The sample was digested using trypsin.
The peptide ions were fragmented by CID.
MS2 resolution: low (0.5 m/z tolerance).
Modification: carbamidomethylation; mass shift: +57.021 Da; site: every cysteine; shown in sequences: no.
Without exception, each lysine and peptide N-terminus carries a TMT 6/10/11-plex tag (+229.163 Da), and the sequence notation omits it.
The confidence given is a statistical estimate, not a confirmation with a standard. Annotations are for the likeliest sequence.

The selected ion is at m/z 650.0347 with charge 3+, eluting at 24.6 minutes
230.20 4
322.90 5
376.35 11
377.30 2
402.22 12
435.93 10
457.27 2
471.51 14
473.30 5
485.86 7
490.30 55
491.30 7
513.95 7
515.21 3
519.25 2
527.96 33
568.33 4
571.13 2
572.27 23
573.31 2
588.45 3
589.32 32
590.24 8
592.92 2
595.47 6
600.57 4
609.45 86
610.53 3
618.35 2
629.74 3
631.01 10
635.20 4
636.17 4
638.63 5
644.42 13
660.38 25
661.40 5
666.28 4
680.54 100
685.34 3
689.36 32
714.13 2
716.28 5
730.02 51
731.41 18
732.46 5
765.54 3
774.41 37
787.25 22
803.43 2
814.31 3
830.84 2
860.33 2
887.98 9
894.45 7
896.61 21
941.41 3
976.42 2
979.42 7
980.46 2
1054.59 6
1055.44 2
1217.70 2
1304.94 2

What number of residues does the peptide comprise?
Residue count: 13.

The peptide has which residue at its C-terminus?
Lysine (K)

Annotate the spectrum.
y1 = 376.35; y1 13C = 377.30; b5^2 = 435.93; b6^2 = 471.51; y2-NH3 = 473.30; y2 = 490.30; y2 13C = 491.30; b2 = 515.21; b7^2 = 527.96; y3-NH3 = 572.27; y3-NH3 13C = 573.31; y3 = 589.32; y3 13C = 590.24; b8^2 = 609.45; y4 = 660.38; y4 13C = 661.40; b10^2 = 680.54; b11^2 = 730.02; y5 = 731.41; y5 13C = 732.46; b12^2 = 787.25; y6 = 894.45; b6 = 941.41; b7 = 1054.59; b7 13C = 1055.44; b8 = 1217.70

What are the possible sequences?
{"REEPEALYAAVNK": "99%"}

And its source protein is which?
Intersectin-2 (ITSN2, Q9NZM3), residues 961 to 973.

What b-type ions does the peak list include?
b2, b5, b6, b7, b8, b10, b11 and b12.